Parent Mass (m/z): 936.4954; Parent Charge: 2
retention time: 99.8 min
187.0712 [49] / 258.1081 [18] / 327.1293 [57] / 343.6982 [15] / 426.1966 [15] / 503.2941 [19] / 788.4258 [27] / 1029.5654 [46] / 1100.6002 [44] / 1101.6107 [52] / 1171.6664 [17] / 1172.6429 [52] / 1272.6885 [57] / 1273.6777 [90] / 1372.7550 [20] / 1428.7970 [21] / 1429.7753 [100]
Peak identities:
b(2)	187.0712
b(3)	258.1081
b(4)-H2O	327.1293
b(5)-H2O	426.1966
y(5)	503.2941
y(8)	788.4258
y(10)	1029.5654
y(11)	1100.6002
y(11) 13C	1101.6107
y(13)	1272.6885
Interpretation: DAASVGVTAALQGIDTAGVR
Probability: 90%
Other possibilities: -
Modified residues: none | Elemental formula: C78H134N24O29 | Mass error: +0.7 ppm | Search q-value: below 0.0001

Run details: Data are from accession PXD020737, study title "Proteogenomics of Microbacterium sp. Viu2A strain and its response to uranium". The analysed material came from Microbacterium sp. Experimental condition: strain: Viu2A. The protein sample was treated with trypsin for digestion. Analysis was carried out on Q Exactive HF.